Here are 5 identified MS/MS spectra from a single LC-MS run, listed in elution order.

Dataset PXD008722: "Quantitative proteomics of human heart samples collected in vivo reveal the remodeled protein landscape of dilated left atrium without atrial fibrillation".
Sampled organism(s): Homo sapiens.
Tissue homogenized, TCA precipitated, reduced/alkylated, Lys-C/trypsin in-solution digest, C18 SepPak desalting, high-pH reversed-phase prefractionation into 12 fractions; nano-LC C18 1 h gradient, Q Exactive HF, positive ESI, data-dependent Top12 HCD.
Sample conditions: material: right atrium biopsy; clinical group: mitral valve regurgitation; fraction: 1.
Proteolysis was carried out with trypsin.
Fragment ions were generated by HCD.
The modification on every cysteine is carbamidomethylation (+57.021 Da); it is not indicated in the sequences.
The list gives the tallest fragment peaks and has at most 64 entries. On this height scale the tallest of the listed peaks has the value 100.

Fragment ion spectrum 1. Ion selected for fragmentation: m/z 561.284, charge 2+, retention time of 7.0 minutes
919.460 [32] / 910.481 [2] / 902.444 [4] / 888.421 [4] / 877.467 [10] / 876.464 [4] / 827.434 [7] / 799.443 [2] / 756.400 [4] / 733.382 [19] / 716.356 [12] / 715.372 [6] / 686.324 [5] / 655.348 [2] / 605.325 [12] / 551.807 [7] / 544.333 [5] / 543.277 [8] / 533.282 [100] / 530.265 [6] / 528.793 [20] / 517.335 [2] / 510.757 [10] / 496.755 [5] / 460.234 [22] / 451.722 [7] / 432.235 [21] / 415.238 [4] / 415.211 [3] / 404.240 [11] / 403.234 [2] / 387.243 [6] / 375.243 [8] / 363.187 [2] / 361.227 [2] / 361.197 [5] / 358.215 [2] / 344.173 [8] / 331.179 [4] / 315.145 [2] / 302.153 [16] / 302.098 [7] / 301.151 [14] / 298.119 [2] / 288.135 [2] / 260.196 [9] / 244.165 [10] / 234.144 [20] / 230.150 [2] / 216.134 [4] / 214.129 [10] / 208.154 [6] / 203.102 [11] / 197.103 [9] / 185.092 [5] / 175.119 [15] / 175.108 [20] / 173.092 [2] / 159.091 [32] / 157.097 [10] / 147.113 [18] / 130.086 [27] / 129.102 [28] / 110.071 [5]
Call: TTWQNKESK
Confidence: 0.99
Share of listed intensity explained: 43%
Backbone bonds with an ion: 7 of 8
Source protein: LIM domain and actin-binding protein 1 (LIMA1, Q9UHB6)
Assignments:
919.460 [32] y7+ / 910.481 [2] ? / 902.444 [4] y7-NH3+ / 888.421 [4] b7+ / 877.467 [10] ? / 876.464 [4] ? / 827.434 [7] ? / 799.443 [2] ? / 756.400 [4] ? / 733.382 [19] y6+ / 716.356 [12] y6-NH3+ / 715.372 [6] y6-H2O+ / 686.324 [5] ? / 655.348 [2] ? / 605.325 [12] y5+ / 551.807 [7] ? / 544.333 [5] ? / 543.277 [8] ? / 533.282 [100] ? / 530.265 [6] ? / 528.793 [20] ? / 517.335 [2] ? / 510.757 [10] y8++ / 496.755 [5] ? / 460.234 [22] y7++ / 451.722 [7] y7-NH3++ / 432.235 [21] ? / 415.238 [4] ? / 415.211 [3] ? / 404.240 [11] ? / 403.234 [2] ? / 387.243 [6] ? / 375.243 [8] ? / 363.187 [2] y3+ / 361.227 [2] ? / 361.197 [5] ? / 358.215 [2] ? / 344.173 [8] ? / 331.179 [4] ? / 315.145 [2] ? / 302.153 [16] ? / 302.098 [7] ? / 301.151 [14] ? / 298.119 [2] ? / 288.135 [2] ? / 260.196 [9] ? / 244.165 [10] ? / 234.144 [20] y2+ / 230.150 [2] ? / 216.134 [4] y2-H2O+ / 214.129 [10] ? / 208.154 [6] ? / 203.102 [11] b2+ / 197.103 [9] ? / 185.092 [5] b2-H2O+ / 175.119 [15] ? / 175.108 [20] a2+ / 173.092 [2] ? / 159.091 [32] Imm-W / 157.097 [10] ? / 147.113 [18] y1+ / 130.086 [27] y1-NH3+ / 129.102 [28] y1-H2O+ / 110.071 [5] ?

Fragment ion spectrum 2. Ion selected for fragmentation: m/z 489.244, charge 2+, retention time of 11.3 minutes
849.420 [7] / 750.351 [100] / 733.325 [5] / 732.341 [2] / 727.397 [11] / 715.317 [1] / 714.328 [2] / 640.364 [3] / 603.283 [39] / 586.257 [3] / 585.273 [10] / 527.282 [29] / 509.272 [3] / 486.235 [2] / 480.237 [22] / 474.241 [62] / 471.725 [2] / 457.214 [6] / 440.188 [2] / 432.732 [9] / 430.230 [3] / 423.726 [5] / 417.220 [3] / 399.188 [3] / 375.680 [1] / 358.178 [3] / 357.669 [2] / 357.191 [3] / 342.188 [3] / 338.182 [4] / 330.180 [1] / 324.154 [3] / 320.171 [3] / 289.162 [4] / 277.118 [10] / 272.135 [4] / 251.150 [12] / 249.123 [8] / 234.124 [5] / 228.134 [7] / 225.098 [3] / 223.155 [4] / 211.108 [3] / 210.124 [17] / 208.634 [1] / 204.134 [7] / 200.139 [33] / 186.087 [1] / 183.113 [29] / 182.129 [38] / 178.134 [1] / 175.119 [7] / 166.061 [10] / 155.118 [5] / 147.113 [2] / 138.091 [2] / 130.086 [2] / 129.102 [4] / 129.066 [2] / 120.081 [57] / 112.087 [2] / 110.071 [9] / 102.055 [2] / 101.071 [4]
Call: QVFEGQNR
Confidence: 0.99
Share of listed intensity explained: 66%
Backbone bonds with an ion: 7 of 7
Source protein: Protein ERGIC-53 (LMAN1, P49257)
Assignments:
849.420 [7] y7+ / 750.351 [100] y6+ / 733.325 [5] y6-NH3+ / 732.341 [2] y6-H2O+ / 727.397 [11] ? / 715.317 [1] ? / 714.328 [2] ? / 640.364 [3] ? / 603.283 [39] y5+ / 586.257 [3] y5-NH3+ / 585.273 [10] y5-H2O+ / 527.282 [29] ? / 509.272 [3] ? / 486.235 [2] b4-H2O+ / 480.237 [22] precursor-H2O++ / 474.241 [62] y4+ / 471.725 [2] ? / 457.214 [6] y4-NH3+ / 440.188 [2] ? / 432.732 [9] ? / 430.230 [3] ? / 423.726 [5] ? / 417.220 [3] y3+ / 399.188 [3] ? / 375.680 [1] y6++ / 358.178 [3] b3-NH3+ / 357.669 [2] ? / 357.191 [3] b3-H2O+ / 342.188 [3] ? / 338.182 [4] ? / 330.180 [1] ? / 324.154 [3] ? / 320.171 [3] ? / 289.162 [4] y2+ / 277.118 [10] internal-FE / 272.135 [4] y2-NH3+ / 251.150 [12] ? / 249.123 [8] internal-FE-CO / 234.124 [5] ? / 228.134 [7] b2+ / 225.098 [3] ? / 223.155 [4] ? / 211.108 [3] b2-NH3+ / 210.124 [17] b2-H2O+ / 208.634 [1] ? / 204.134 [7] ? / 200.139 [33] a2+ / 186.087 [1] internal-GQ / 183.113 [29] ? / 182.129 [38] ? / 178.134 [1] ? / 175.119 [7] y1+ / 166.061 [10] ? / 155.118 [5] ? / 147.113 [2] ? / 138.091 [2] ? / 130.086 [2] ? / 129.102 [4] ? / 129.066 [2] ? / 120.081 [57] Imm-F / 112.087 [2] Imm-R-NH3 / 110.071 [9] ? / 102.055 [2] Imm-E / 101.071 [4] a1+

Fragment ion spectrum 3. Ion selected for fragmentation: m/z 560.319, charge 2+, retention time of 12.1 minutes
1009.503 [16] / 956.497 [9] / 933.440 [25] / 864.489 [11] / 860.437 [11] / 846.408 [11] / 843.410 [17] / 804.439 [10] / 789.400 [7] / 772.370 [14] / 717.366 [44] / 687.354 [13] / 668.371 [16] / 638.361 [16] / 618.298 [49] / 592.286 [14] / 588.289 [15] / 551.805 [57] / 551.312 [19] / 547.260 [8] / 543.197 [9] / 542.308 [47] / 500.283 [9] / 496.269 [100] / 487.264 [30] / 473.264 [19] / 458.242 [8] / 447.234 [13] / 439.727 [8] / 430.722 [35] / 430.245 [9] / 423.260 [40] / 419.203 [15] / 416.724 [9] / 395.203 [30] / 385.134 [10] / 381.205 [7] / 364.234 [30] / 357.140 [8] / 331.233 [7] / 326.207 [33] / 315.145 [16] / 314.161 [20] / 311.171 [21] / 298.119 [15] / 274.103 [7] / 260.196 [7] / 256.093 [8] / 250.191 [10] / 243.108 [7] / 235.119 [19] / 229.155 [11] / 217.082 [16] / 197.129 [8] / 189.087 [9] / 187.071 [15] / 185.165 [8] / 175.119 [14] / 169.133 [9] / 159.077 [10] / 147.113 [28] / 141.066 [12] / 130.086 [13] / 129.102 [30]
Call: RREAFEAIK
Confidence: 0.85
Share of listed intensity explained: 28%
Backbone bonds with an ion: 3 of 8
Source protein: Large ribosomal subunit protein mL63 (MRPL57, Q9BQC6)
Assignments:
1009.503 [16] ? / 956.497 [9] b8-NH3+ / 933.440 [25] ? / 864.489 [11] ? / 860.437 [11] b7+ / 846.408 [11] ? / 843.410 [17] b7-NH3+ / 804.439 [10] ? / 789.400 [7] b6+ / 772.370 [14] b6-NH3+ / 717.366 [44] ? / 687.354 [13] ? / 668.371 [16] ? / 638.361 [16] ? / 618.298 [49] ? / 592.286 [14] ? / 588.289 [15] ? / 551.805 [57] precursor-NH3++ / 551.312 [19] precursor-H2O++ / 547.260 [8] ? / 543.197 [9] ? / 542.308 [47] ? / 500.283 [9] ? / 496.269 [100] ? / 487.264 [30] b8++ / 473.264 [19] y8-H2O++ / 458.242 [8] ? / 447.234 [13] ? / 439.727 [8] ? / 430.722 [35] b7++ / 430.245 [9] ? / 423.260 [40] ? / 419.203 [15] ? / 416.724 [9] ? / 395.203 [30] b6++ / 385.134 [10] ? / 381.205 [7] ? / 364.234 [30] ? / 357.140 [8] ? / 331.233 [7] y3+ / 326.207 [33] ? / 315.145 [16] ? / 314.161 [20] ? / 311.171 [21] ? / 298.119 [15] ? / 274.103 [7] ? / 260.196 [7] y2+ / 256.093 [8] ? / 250.191 [10] ? / 243.108 [7] ? / 235.119 [19] ? / 229.155 [11] ? / 217.082 [16] ? / 197.129 [8] ? / 189.087 [9] ? / 187.071 [15] ? / 185.165 [8] ? / 175.119 [14] ? / 169.133 [9] ? / 159.077 [10] ? / 147.113 [28] y1+ / 141.066 [12] ? / 130.086 [13] y1-NH3+ / 129.102 [30] y1-H2O+

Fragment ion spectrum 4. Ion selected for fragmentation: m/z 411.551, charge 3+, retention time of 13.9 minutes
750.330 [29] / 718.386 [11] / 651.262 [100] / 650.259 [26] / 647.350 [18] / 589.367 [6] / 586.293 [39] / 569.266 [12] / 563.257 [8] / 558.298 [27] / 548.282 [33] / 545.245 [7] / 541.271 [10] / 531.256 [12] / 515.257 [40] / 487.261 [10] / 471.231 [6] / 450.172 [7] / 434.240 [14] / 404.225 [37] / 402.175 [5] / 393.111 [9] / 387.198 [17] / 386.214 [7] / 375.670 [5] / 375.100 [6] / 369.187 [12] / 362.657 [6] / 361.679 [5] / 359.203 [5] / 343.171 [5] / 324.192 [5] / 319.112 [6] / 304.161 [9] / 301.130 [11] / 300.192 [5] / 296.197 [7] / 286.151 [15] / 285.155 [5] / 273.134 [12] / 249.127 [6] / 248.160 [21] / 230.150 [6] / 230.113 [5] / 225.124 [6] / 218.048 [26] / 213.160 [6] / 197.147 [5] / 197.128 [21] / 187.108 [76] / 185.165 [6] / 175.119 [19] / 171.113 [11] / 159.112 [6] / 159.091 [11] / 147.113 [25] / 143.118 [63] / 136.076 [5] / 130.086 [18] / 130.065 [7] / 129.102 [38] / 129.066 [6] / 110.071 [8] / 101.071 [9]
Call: RETQAVNWTK
Confidence: 0.99
Share of listed intensity explained: 41%
Backbone bonds with an ion: 8 of 9
Source protein: Titin (TTN, Q8WZ42)
Assignments:
750.330 [29] ? / 718.386 [11] y6+ / 651.262 [100] ? / 650.259 [26] ? / 647.350 [18] y5+ / 589.367 [6] ? / 586.293 [39] b5+ / 569.266 [12] b5-NH3+ / 563.257 [8] ? / 558.298 [27] a5+ / 548.282 [33] y4+ / 545.245 [7] ? / 541.271 [10] ? / 531.256 [12] y4-NH3+ / 515.257 [40] b4+ / 487.261 [10] a4+ / 471.231 [6] internal-AVNW / 450.172 [7] ? / 434.240 [14] y3+ / 404.225 [37] ? / 402.175 [5] internal-NWT / 393.111 [9] ? / 387.198 [17] b3+ / 386.214 [7] ? / 375.670 [5] ? / 375.100 [6] ? / 369.187 [12] b3-H2O+ / 362.657 [6] ? / 361.679 [5] ? / 359.203 [5] a3+ / 343.171 [5] ? / 324.192 [5] ? / 319.112 [6] ? / 304.161 [9] ? / 301.130 [11] ? / 300.192 [5] ? / 296.197 [7] ? / 286.151 [15] b2+ / 285.155 [5] internal-AVN / 273.134 [12] ? / 249.127 [6] b4-H2O++ / 248.160 [21] y2+ / 230.150 [6] y2-H2O+ / 230.113 [5] ? / 225.124 [6] ? / 218.048 [26] ? / 213.160 [6] ? / 197.147 [5] ? / 197.128 [21] ? / 187.108 [76] ? / 185.165 [6] ? / 175.119 [19] ? / 171.113 [11] ? / 159.112 [6] ? / 159.091 [11] Imm-W / 147.113 [25] y1+ / 143.118 [63] ? / 136.076 [5] ? / 130.086 [18] y1-NH3+ / 130.065 [7] ? / 129.102 [38] y1-H2O+ / 129.066 [6] ? / 110.071 [8] ? / 101.071 [9] Imm-Q

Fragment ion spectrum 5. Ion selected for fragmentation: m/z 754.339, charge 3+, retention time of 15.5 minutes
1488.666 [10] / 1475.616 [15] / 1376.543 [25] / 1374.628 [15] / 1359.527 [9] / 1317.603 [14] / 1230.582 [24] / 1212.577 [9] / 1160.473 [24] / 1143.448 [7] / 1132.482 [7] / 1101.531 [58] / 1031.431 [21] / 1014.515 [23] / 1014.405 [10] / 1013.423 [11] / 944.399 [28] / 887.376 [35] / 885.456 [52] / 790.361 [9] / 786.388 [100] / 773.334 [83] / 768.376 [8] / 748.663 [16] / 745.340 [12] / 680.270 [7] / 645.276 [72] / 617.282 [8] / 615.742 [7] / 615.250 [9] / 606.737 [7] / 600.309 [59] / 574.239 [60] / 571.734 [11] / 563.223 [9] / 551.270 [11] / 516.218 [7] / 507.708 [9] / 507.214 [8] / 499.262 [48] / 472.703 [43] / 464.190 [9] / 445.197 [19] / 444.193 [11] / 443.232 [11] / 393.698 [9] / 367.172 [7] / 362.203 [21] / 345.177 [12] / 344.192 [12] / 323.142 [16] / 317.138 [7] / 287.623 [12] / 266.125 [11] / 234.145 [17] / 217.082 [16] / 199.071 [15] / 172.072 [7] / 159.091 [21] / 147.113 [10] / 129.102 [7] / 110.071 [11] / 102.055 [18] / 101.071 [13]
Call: RCQEAQNGSESEVWTHQSK
Confidence: 0.99
Share of listed intensity explained: 96%
Backbone bonds with an ion: 16 of 18
Source protein: Protein SGT1 homolog (SUGT1, Q9Y2Z0)
Assignments:
1488.666 [10] y13+ / 1475.616 [15] b13+ / 1376.543 [25] b12+ / 1374.628 [15] y12+ / 1359.527 [9] b12-NH3+ / 1317.603 [14] y11+ / 1230.582 [24] y10+ / 1212.577 [9] ? / 1160.473 [24] b10+ / 1143.448 [7] b10-NH3+ / 1132.482 [7] a10+ / 1101.531 [58] y9+ / 1031.431 [21] b9+ / 1014.515 [23] ? / 1014.405 [10] b9-NH3+ / 1013.423 [11] b9-H2O+ / 944.399 [28] b8+ / 887.376 [35] b7+ / 885.456 [52] y7+ / 790.361 [9] ? / 786.388 [100] y6+ / 773.334 [83] b6+ / 768.376 [8] y6-H2O+ / 748.663 [16] precursor-NH3+++ / 745.340 [12] a6+ / 680.270 [7] b12-NH3++ / 645.276 [72] b5+ / 617.282 [8] a5+ / 615.742 [7] b11-NH3++ / 615.250 [9] b11-H2O++ / 606.737 [7] ? / 600.309 [59] y5+ / 574.239 [60] b4+ / 571.734 [11] b10-H2O++ / 563.223 [9] ? / 551.270 [11] y9++ / 516.218 [7] b9++ / 507.708 [9] b9-NH3++ / 507.214 [8] b9-H2O++ / 499.262 [48] y4+ / 472.703 [43] b8++ / 464.190 [9] b8-NH3++ / 445.197 [19] b3+ / 444.193 [11] b7++ / 443.232 [11] y7++ / 393.698 [9] y6++ / 367.172 [7] internal-THQ / 362.203 [21] y3+ / 345.177 [12] y3-NH3+ / 344.192 [12] y3-H2O+ / 323.142 [16] b5++ / 317.138 [7] b2+ / 287.623 [12] b4++ / 266.125 [11] internal-HQ / 234.145 [17] y2+ / 217.082 [16] internal-SE / 199.071 [15] internal-SE-H2O / 172.072 [7] internal-NG / 159.091 [21] Imm-W / 147.113 [10] y1+ / 129.102 [7] y1-H2O+ / 110.071 [11] Imm-H / 102.055 [18] Imm-E / 101.071 [13] Imm-Q